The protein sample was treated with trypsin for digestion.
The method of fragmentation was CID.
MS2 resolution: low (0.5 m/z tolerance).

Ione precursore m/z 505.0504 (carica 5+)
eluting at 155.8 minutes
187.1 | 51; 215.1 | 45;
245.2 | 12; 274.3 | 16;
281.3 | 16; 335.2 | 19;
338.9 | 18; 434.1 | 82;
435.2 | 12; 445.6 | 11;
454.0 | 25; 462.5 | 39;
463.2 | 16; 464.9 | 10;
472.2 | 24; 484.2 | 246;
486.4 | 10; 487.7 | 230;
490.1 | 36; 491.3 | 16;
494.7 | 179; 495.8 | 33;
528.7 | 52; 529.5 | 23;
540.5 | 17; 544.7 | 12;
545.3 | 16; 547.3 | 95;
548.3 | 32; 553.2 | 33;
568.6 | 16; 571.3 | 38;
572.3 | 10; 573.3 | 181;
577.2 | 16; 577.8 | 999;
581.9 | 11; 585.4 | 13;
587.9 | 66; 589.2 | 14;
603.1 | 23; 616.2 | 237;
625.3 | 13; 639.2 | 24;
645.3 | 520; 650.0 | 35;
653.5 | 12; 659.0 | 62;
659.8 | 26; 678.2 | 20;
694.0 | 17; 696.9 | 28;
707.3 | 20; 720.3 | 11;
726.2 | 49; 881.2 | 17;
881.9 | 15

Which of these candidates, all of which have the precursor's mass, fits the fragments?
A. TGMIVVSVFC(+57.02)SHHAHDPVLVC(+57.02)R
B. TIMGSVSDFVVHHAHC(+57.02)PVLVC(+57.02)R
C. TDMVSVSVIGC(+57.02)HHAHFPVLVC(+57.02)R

Choose B, TIMGSVSDFVVHHAHC(+57.02)PVLVC(+57.02)R. Matched b and y ions per candidate: 10 for A, 21 for B and 10 for C.

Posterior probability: 99%
Annotation: 187.1 is a2, 215.1 is b2, 434.1 is y3, 435.2 is y3 isotope, 472.2 is b5-H2O, 490.1 is b5, 494.7 is b14+++, 528.7 is y13+++, 547.3 is y4, 548.3 is y4 isotope, 571.3 is b6-H2O, 572.3 is b6-H2O isotope, 577.8 is y14+++, 616.2 is y15+++, 645.3 is y16+++, 678.2 is y17+++